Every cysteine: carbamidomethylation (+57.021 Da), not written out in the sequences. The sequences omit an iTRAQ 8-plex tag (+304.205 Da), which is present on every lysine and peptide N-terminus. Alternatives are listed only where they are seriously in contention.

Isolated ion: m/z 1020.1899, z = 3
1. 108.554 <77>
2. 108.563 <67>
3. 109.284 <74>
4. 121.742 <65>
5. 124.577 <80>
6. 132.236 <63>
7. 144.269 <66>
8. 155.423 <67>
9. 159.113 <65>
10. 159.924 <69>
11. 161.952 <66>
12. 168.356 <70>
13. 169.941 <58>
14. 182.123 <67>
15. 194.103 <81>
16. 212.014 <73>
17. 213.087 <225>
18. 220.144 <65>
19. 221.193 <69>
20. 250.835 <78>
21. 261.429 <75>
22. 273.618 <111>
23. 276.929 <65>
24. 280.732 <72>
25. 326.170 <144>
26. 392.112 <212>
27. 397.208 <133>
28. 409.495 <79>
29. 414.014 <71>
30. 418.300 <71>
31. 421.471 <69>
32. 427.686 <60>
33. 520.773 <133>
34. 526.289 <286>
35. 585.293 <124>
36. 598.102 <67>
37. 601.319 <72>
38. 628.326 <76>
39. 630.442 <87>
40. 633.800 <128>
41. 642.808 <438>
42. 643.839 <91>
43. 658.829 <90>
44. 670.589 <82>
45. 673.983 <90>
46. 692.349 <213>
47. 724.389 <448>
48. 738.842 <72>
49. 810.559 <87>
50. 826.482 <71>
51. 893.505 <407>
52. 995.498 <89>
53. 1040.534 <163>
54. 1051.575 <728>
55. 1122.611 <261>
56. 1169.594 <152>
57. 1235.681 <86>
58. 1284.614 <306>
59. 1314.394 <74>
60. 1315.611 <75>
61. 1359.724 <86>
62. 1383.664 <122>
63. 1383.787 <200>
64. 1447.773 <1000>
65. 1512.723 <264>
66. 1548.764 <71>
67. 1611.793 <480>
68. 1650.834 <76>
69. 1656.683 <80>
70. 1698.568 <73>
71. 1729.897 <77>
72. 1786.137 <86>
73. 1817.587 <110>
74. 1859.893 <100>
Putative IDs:
1. IM[Oxidation]NTIM[Oxidation]EDVEVPDIAPM[Oxidation]DKAVA - 0.90
2. IM[Oxidation]NTIM[Oxidation]EDVEVPDIAP[Oxidation]MDKAVA - 0.10
The peaks do not settle the modification site.
Formula: C117[13C]14H220N30[15N]2O44S3
Calculated monoisotopic mass: 3057.5534 Da
Mass error: -1.8 ppm
Bond coverage: 11 of 21
Matched peaks (top candidate):
int PD: 213.087
int EVP: 326.170
int M[Oxidation]ED: 392.112
int PDIA: 397.208
b1: 418.300
y7^2+: 526.289
y11^2+: 724.389
b5: 893.505
b6: 1040.534
y7: 1051.575
y8: 1122.611
b7: 1169.594
y9: 1235.681
b8: 1284.614
b9: 1383.664
y11-64: 1383.787
y11: 1447.773
b10: 1512.723
b11: 1611.793

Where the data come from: Derived from Phaeodactylum tricornutum. Sample conditions: material: cells; fraction: fraction 2. The data come from LTQ Orbitrap Velos.